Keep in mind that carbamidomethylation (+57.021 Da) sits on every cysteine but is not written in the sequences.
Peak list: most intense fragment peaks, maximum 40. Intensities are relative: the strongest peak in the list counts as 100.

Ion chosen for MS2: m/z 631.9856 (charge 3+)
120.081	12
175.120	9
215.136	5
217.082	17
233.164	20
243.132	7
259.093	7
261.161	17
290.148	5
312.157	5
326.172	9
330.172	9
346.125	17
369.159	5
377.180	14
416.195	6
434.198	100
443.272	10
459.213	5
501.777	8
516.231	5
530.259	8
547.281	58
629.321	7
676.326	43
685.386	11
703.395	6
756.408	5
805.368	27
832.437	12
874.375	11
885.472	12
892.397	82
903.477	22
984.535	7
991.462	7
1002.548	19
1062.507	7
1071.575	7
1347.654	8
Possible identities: {"FLIETVEAVSEEIGSDR": 0.99}
Modified residues: none; Formula: C82H132N20O31; Theoretical neutral mass: 1892.9367 Da; Backbone bonds with an ion: 12 of 16; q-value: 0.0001; Observed mass: 1892.935 Da
Assignments:
120.081	12 = immonium F
175.120	9 = y1
215.136	5 = ?
217.082	17 = internal SE
233.164	20 = a2
243.132	7 = internal IE
259.093	7 = internal EE
261.161	17 = b2
290.148	5 = y2
312.157	5 = ?
326.172	9 = ?
330.172	9 = ?
346.125	17 = internal SEE
369.159	5 = ?
377.180	14 = y3
416.195	6 = y4-H2O
434.198	100 = y4
443.272	10 = ?
459.213	5 = ?
501.777	8 = ?
516.231	5 = ?
530.259	8 = y5-NH3
547.281	58 = y5
629.321	7 = ?
676.326	43 = y6
685.386	11 = b6-H2O
703.395	6 = b6
756.408	5 = ?
805.368	27 = y7
832.437	12 = b7
874.375	11 = y8-H2O
885.472	12 = b8-H2O
892.397	82 = y8
903.477	22 = b8
984.535	7 = b9-H2O
991.462	7 = y9
1002.548	19 = b9
1062.507	7 = y10
1071.575	7 = b10-H2O
1347.654	8 = b12

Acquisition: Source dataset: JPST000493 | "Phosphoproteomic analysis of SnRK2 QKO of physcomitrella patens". Protein cleavage by trypsin. Data were collected on TripleTOF 5600.